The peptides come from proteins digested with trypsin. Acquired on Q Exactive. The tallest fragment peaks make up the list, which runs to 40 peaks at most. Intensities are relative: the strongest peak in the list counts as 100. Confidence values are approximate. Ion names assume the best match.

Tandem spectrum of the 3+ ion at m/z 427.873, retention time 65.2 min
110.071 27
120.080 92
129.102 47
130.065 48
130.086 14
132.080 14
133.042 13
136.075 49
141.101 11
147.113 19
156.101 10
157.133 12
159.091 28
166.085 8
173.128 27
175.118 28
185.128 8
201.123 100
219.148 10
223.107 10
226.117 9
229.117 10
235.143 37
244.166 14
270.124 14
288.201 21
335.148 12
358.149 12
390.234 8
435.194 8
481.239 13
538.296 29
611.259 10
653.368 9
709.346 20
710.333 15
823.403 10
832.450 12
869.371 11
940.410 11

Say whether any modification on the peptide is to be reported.
Yes. To report: carbamidomethylation on C5.

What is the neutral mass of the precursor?
1280.597 Da, calculated as (m/z − 1.00728) × 3.

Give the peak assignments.
y1 = 147.113; y3 = 390.234; y6 = 709.346; y7 = 869.371; y7^2 = 435.194; y8 = 940.410; b2 = 229.117; y1-18 = 129.102; y1-17 = 130.086; a2 = 201.123; F immonium = 120.080; C(cam) immonium = 133.042

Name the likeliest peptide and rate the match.
DIIAC[+57.0215]GFDKDK 90%

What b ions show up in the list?
b2.

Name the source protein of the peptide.
Tryptophan--tRNA ligase, cytoplasmic (MEDL_12931, A0A8S3QR93), residues 533 to 543 (other genes whose proteins hold it: 1).

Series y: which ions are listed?
y1, y3, y6, y7 and y8.